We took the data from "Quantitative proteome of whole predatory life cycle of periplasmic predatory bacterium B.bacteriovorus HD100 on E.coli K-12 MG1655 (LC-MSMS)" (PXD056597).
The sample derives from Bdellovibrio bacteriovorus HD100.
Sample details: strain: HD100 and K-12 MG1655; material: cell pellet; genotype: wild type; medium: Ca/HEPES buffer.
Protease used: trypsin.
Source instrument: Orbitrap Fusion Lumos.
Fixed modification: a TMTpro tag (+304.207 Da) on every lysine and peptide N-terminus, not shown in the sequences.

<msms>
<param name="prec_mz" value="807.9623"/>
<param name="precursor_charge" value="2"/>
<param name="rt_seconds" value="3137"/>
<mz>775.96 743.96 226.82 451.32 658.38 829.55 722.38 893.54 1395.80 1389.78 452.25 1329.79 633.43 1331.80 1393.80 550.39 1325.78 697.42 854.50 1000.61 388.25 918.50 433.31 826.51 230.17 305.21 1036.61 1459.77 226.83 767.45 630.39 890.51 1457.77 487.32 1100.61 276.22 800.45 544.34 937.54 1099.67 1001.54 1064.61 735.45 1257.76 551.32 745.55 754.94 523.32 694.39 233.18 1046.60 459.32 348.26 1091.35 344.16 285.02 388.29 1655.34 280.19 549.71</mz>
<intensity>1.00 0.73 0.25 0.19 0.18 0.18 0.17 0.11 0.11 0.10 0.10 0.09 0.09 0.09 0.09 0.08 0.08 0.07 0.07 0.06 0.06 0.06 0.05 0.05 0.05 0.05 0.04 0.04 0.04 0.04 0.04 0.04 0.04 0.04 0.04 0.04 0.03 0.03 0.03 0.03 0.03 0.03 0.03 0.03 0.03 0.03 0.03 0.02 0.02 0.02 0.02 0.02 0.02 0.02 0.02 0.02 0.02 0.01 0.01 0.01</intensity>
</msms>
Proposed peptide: M[Oxidation]VGNPVM[Oxidation]VK (99%)
Modified residues: oxidation on M1 and oxidation on M7
Matched intensity: 54%
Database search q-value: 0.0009
Protein: FecR protein domain-containing protein (Bd2642, Q6MJX4)
Taxon: Bdellovibrio bacteriovorus
Precursor neutral mass: 1613.910 Da
Explained peaks: 775.96 -> prec-64^2, 451.32 -> y1, 658.38 -> b4-64, 829.55 -> y5-64, 722.38 -> b4, 893.54 -> y5, 452.25 -> b1, 633.43 -> y3-64, 550.39 -> y2, 697.42 -> y3, 854.50 -> b6-64, 1000.61 -> y7-64, 918.50 -> b6, 433.31 -> y1-18, 305.21 -> whole tag, 890.51 -> a6, 487.32 -> b2-64, 544.34 -> b3-64, 1099.67 -> y8-64, 1001.54 -> b7-64, 1064.61 -> y7, 551.32 -> b2, 523.32 -> a2, 694.39 -> a4